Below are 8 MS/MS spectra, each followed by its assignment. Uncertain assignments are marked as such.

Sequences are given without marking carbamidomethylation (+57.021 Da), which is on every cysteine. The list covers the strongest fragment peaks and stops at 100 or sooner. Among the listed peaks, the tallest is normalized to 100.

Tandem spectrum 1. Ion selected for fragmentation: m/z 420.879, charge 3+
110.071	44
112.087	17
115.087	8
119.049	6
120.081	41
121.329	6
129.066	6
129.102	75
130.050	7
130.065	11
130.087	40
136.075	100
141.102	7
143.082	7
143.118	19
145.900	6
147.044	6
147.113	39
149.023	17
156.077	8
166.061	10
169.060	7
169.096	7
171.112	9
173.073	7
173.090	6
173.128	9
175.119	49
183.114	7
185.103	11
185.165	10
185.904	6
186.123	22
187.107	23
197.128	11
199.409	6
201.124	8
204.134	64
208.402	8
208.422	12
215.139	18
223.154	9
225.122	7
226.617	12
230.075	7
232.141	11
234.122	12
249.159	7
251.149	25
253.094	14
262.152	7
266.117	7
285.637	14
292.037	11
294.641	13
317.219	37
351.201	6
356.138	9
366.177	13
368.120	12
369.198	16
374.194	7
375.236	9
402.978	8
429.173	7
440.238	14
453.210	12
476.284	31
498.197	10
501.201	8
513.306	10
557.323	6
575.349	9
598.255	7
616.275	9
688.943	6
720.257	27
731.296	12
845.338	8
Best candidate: IHN[+0.9840]SYDNVLGK (confident, 99%)
Peak annotations:
mz,ion
147.113,y1
204.134,y2
317.219,y3
251.149,b2
366.177,b3
453.210,b4
616.275,b5
731.296,b6
845.338,b7
129.102,y1-H2O
130.087,y1-NH3
186.123,y2-H2O
187.107,y2-NH3
513.306,y5-NH3
598.255,b5-H2O
223.154,a2
110.071,Imm-H
136.075,Imm-Y

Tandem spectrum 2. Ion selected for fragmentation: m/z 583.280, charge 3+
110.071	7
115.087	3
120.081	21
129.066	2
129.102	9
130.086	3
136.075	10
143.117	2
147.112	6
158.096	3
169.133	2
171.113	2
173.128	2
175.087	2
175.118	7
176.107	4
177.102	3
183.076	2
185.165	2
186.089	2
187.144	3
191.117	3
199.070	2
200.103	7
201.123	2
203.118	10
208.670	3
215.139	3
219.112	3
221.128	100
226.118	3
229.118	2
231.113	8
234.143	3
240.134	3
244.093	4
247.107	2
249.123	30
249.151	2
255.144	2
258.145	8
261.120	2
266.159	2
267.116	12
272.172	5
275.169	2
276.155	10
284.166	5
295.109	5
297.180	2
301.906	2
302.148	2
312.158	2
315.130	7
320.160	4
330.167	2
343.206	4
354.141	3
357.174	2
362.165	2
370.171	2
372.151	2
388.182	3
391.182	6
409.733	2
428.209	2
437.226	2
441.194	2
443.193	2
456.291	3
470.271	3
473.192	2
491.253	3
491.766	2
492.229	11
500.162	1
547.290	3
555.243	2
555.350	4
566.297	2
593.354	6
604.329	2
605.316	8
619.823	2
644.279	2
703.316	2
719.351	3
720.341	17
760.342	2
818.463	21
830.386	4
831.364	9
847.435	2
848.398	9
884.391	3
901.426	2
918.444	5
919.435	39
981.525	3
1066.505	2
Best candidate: M[+15.9949]FTN[+0.9840]GAQYPQHLAPR (likely, 65%) / M[+15.9949]FTNGAQ[+0.9840]YPQHLAPR (unlikely, 10%)
Peak annotations under the best match:
mz,ion
175.118,y1
272.172,y2
343.206,y3
456.291,y4
593.354,y5
297.180,y5++
818.463,y7
409.733,y7++
981.525,y8
295.109,b2
703.316,b12++
255.144,y2-NH3
231.113,b2-CH4SO
267.116,a2
110.071,Imm-H
120.081,Imm-F
136.075,Imm-Y

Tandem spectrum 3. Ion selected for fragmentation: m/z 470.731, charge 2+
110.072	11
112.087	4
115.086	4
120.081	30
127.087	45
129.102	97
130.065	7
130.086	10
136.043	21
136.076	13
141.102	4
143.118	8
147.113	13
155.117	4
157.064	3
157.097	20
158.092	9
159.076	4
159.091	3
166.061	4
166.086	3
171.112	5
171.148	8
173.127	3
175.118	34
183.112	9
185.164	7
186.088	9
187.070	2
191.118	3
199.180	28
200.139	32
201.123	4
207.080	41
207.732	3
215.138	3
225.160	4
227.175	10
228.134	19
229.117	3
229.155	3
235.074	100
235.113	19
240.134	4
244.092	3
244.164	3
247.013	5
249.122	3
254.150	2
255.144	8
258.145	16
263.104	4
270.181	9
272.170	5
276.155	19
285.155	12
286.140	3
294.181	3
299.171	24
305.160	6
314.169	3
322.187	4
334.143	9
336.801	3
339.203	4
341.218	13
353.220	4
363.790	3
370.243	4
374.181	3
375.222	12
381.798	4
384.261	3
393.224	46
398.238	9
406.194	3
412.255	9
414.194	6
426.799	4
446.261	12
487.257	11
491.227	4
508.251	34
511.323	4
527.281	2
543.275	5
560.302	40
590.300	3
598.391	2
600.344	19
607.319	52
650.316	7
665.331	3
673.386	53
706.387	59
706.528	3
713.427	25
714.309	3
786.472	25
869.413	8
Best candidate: AM[+31.9898]VVDAFR (probable, 90%)
Peak annotations:
mz,ion
175.118,y1
322.187,y2
393.224,y3
508.251,y4
607.319,y5
706.387,y6
869.413,y7
235.074,b2
334.143,b3
158.092,y1-NH3
305.160,y2-NH3
491.227,y4-NH3
207.080,a2
286.140,int(VDA)
314.169,int(VVD)
112.087,Imm-R-NH3
120.081,Imm-F

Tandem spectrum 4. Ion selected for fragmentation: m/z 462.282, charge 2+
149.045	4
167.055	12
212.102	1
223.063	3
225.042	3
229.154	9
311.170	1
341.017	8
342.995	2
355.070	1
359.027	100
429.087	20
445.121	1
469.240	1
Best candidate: SPNVALLPL (likely, 75%)
Peak annotations:
mz,ion
229.154,y2
469.240,b5

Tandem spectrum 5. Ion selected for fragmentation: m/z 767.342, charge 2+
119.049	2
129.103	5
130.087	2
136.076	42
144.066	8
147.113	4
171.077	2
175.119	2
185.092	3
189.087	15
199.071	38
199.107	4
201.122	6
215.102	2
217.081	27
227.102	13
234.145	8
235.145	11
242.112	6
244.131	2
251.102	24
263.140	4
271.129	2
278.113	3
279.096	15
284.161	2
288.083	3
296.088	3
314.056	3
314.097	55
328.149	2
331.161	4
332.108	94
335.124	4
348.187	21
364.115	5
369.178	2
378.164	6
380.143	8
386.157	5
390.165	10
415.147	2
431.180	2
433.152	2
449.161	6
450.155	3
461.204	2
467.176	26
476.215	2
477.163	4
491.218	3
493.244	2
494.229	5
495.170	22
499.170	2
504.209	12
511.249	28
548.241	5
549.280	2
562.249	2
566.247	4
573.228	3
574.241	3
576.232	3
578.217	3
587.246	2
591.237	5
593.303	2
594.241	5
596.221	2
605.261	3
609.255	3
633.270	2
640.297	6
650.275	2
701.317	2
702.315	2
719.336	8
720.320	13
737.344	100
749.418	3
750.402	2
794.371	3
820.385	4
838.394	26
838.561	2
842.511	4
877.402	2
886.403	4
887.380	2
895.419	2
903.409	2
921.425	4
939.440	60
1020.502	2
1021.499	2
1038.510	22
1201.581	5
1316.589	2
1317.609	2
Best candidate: DTDYVTTPEYNSK selected as M+1 (confident, 99%)
Peak annotations:
mz,ion
147.113,y1
234.145,y2
348.187,y3
511.249,y4
640.297,y5
737.344,y6
369.178,y6++
838.394,y7
939.440,y8
1038.510,y9
1201.581,y10
1316.589,y11
217.081,b2
332.108,b3
495.170,b4
594.241,b5
129.103,y1-H2O
130.087,y1-NH3
331.161,y3-NH3
493.244,y4-H2O
494.229,y4-NH3
719.336,y6-H2O
720.320,y6-NH3
820.385,y7-H2O
921.425,y8-H2O
1020.502,y9-H2O
199.071,b2-H2O
314.097,b3-H2O
477.163,b4-H2O
576.232,b5-H2O
189.087,a2
467.176,a4
566.247,a5
199.107,int(TP)
201.122,int(VT)
227.102,int(PE)
235.145,int(YV-CO)
251.102,int(DY-CO)
263.140,int(YV)
278.113,int(YN)
279.096,int(DY)
328.149,int(TPE)
378.164,int(DYV)
380.143,int(TDY)
390.165,int(PEY)
504.209,int(PEYN)
591.237,int(PEYNS)
136.076,Imm-Y
1021.499,y9-H2O iso1

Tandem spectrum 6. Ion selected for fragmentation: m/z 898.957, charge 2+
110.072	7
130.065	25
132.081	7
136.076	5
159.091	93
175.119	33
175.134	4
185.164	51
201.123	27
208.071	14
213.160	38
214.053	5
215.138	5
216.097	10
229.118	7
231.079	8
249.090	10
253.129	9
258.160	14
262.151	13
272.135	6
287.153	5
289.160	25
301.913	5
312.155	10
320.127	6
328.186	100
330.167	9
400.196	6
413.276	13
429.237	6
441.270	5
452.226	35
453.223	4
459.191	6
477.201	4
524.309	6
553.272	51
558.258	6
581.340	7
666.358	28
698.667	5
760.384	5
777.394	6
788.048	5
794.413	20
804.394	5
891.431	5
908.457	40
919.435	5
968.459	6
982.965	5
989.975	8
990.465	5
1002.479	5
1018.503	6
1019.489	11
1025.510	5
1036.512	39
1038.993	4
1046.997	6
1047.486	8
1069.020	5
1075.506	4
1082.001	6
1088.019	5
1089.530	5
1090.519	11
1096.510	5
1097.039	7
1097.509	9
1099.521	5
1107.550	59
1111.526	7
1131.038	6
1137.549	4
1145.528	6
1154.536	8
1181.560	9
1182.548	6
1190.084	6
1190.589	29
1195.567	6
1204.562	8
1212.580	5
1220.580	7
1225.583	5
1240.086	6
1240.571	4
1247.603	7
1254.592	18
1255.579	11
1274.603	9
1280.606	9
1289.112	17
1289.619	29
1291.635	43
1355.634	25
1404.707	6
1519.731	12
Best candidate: LVDITM[+15.9949]AQNQLTYNR selected as M+1 (confident, 99%)
Peak annotations:
mz,ion
175.119,y1
289.160,y2
452.226,y3
553.272,y4
666.358,y5
794.413,y6
908.457,y7
1036.512,y8
1107.550,y9
1254.592,y10
1355.634,y11
213.160,b2
328.186,b3
441.270,b4
760.384,b7
1002.479,b9
272.135,y2-NH3
777.394,y6-NH3
891.431,y7-NH3
1018.503,y8-H2O
1019.489,y8-NH3
1089.530,y9-H2O
1090.519,y9-NH3
1190.589,y10-CH4SO
1291.635,y11-CH4SO
524.309,b5-H2O
185.164,a2
413.276,a4
201.123,int(DI-CO)
215.138,int(IT)
229.118,int(DI)
231.079,int(TM[+15.9949]-H2O)
249.090,int(TM[+15.9949])
312.155,int(DIT-H2O)
320.127,int(TM[+15.9949]A)
330.167,int(DIT)
429.237,int(VDIT)
477.201,int(DITM[+15.9949])
136.076,Imm-Y

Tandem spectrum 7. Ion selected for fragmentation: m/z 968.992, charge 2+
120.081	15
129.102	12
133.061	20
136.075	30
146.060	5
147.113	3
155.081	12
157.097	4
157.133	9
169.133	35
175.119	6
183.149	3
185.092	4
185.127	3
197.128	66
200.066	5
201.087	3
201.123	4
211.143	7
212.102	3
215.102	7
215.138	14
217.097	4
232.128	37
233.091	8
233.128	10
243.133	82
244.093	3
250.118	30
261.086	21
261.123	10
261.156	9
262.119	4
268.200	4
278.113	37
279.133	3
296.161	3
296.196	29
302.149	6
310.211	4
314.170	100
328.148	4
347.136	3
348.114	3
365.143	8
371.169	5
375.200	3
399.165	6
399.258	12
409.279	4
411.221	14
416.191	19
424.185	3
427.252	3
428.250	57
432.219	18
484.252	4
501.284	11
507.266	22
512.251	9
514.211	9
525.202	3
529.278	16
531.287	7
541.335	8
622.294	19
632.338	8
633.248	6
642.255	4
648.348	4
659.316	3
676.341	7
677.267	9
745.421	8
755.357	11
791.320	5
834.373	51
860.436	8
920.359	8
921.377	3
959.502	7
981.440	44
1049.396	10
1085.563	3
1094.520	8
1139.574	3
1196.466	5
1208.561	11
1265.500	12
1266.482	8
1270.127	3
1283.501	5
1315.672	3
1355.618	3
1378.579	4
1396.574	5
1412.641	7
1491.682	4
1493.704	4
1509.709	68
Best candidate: LEAIPGFNIFPDDNAFR selected as M+1 (confident, 99%)
Peak annotations:
mz,ion
175.119,y1
507.266,y4
622.294,y5
834.373,y7
981.440,y8
1094.520,y9
1208.561,y10
1355.618,y11
1412.641,y12
1509.709,y13
755.357,y13++
243.133,b2
314.170,b3
427.252,b4
1491.682,y13-H2O
296.161,b3-H2O
1085.563,b10-NH3
215.138,a2
399.258,a4
302.149,int(PGF)
375.200,int(FNI)
411.221,int(EAIP)
416.191,int(PGFN)
529.278,int(PGFNI)
676.341,int(PGFNIF)
120.081,Imm-F

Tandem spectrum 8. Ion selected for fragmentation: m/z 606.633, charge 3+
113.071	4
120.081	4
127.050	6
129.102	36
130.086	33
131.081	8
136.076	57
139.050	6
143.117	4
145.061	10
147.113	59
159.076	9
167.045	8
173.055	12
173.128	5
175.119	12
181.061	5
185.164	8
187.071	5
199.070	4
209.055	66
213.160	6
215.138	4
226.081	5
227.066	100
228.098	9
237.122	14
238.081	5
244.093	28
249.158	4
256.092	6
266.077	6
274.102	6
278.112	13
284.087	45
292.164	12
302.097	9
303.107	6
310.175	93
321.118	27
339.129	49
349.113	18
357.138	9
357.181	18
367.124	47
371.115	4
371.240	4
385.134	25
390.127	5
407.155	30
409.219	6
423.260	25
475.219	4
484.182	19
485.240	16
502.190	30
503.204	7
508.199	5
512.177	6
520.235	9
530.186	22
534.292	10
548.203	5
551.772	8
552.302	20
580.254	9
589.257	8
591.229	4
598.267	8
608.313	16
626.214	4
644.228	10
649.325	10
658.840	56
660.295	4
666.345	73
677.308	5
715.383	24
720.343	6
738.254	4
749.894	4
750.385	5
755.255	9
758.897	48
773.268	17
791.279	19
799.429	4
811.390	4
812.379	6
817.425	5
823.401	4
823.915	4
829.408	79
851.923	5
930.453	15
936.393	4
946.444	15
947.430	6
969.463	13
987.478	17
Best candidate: N[+0.9840]GESLTLRPEGTAGCVR (confident, 98%)
Peak annotations:
mz,ion
175.119,y1
720.343,y7
946.444,y9
551.772,y10++
608.313,y11++
658.840,y12++
715.383,y13++
758.897,y14++
851.923,y16++
173.055,b2
302.097,b3
749.894,y14-H2O++
750.385,y14-NH3++
284.087,b3-H2O
371.115,b4-H2O
145.061,a2
274.102,a3

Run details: The peptides result from digestion with trypsin. Spectra from Q Exactive, fragmentation method HCD.